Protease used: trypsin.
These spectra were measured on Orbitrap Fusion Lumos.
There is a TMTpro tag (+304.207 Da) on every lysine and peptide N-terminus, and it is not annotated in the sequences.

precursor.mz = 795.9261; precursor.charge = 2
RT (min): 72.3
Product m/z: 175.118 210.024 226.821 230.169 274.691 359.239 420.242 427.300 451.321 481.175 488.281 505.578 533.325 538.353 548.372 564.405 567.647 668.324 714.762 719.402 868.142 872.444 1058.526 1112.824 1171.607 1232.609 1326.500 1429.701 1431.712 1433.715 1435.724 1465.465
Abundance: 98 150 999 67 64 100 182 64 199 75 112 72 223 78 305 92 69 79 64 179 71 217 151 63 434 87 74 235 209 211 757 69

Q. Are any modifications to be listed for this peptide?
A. Yes. On the peptide: deamidation on Q7.

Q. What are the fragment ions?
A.
175.118	y1 +R
359.239	y3 +IA
488.281	y4 +E
872.444	y8
1058.526	y9 +W
1171.607	y10 +I
420.242	b1 +D
533.325	b2 +I
719.402	b3 +W
1232.609	b8

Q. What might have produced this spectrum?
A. DIWPSAQ(deam)EIAR (0.95)

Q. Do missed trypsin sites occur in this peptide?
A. Missed cleavages: none.